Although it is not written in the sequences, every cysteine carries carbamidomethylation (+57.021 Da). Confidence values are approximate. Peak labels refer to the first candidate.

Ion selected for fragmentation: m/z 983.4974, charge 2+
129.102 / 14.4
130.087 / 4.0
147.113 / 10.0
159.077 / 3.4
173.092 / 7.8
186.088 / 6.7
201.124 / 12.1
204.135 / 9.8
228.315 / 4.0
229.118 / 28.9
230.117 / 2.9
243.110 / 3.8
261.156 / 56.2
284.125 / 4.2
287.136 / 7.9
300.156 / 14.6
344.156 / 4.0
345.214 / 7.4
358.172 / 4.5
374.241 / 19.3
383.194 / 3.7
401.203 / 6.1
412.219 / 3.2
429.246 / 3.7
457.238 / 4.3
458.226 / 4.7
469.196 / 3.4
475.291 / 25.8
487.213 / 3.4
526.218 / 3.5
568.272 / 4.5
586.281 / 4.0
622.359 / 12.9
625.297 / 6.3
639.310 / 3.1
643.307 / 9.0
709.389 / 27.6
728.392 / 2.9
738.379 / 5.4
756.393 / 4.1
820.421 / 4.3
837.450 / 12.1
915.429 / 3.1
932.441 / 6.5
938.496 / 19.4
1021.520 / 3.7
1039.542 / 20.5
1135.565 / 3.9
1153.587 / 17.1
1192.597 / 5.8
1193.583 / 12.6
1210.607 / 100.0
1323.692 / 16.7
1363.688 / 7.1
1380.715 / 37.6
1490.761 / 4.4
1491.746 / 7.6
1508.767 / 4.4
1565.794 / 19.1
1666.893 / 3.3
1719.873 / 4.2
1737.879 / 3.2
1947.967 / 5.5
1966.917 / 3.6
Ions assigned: 1210.607 is y12+; 261.156 is y3+; 1380.715 is y14+; 229.118 is b2+; 709.389 is y7+; 475.291 is y5+; 1039.542 is y10+; 938.496 is y9+; 374.241 is y4+; 1565.794 is y16+; 1153.587 is y11+; 1323.692 is y13+; 300.156 is b3+; 129.102 is y1-H2O+; 622.359 is y6+; 1193.583 is y12-NH3+; 201.124 is a2+; 837.450 is y8+; 147.113 is y1+; 204.135 is y2+; 643.307 is b7+; 287.136 is internal TGQ; 173.092 is internal AT; 1491.746 is y15-NH3+; 1363.688 is y14-NH3+; 186.088 is internal GQ; 625.297 is b7-H2O+; 401.203 is b4+; 1192.597 is y12-H2O+; 738.379 is b8-H2O+; 458.226 is b5+; 358.172 is internal ATGQ; 568.272 is b6-H2O+; 1490.761 is y15-H2O+; 1508.767 is y15+; 820.421 is y8-NH3+; 1719.873 is y18-H2O+; 756.393 is b8+; 130.087 is y1-NH3+; 344.156 is internal TGQG; 586.281 is b6+; 243.110 is internal GQG; 383.194 is b4-H2O+; 159.077 is internal TG; 1737.879 is y18+; 728.392 is a8+
Assignment: VEATGQGIGNTTQSFTIGGK (confident, 99%)
Calculated monoisotopic mass: 1964.9803 Da; Intensity explained: 90%; Bonds covered: 18 of 19; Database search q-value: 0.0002; Taxon: Kingella kingae; Order not shown by the fragments: V1-E2

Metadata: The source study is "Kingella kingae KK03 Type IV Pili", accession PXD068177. The analysed material came from Kingella kingae PYKK081. The sample: strain: KK03; genotype: wild type; material: purified type IV pili; medium: chocolate agar. Cleaved with trypsin. The data come from Orbitrap Exploris 480.